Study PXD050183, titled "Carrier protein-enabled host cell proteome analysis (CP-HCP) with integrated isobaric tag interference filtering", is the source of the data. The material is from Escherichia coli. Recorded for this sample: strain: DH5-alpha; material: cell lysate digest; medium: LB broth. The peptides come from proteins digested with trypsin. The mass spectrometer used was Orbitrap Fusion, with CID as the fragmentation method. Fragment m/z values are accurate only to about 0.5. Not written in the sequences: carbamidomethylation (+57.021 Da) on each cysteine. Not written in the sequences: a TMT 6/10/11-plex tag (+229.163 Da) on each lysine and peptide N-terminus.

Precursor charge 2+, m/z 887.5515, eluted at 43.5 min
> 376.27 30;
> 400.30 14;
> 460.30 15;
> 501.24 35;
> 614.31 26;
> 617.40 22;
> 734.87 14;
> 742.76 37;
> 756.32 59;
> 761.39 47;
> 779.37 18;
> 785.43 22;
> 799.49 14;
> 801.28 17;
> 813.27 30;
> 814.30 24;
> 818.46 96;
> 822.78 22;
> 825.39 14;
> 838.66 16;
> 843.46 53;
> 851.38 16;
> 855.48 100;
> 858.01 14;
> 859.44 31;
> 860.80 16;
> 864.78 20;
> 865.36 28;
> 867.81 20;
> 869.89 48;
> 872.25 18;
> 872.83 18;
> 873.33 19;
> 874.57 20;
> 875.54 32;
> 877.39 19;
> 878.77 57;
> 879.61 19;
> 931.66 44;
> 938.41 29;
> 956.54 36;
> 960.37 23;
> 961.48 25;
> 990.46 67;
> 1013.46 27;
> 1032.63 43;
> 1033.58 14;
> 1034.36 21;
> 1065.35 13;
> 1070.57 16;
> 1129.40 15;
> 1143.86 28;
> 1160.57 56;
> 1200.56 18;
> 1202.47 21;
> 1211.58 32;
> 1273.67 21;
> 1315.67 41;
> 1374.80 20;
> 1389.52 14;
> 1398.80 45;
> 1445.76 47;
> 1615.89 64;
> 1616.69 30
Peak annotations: y1 +K 376.27, y4 +GAL 617.40, y6 +GS 761.39, y7 +G 818.46, y8 +L 931.66, y9 +T 1032.63, y10 +Q 1160.57, y11 +I 1273.67, y12 +T 1374.80, y13 +A 1445.76, b2 +VA 400.30, b3 +T 501.24, b4 +I 614.31, b6 +QT 843.46, b7 +L 956.54, b8 +G 1013.46, b9 +G 1070.57, b13 1398.80, b6-H2O 825.39, p-H2O++ 878.77, y9 M+1 1033.58
Possible peptides:
1. VATIQTLGGSGALK (prob. 99%)
Matched intensity: 40%
Precursor neutral mass: 1773.088 Da
Stretches of unproven order: G11-L13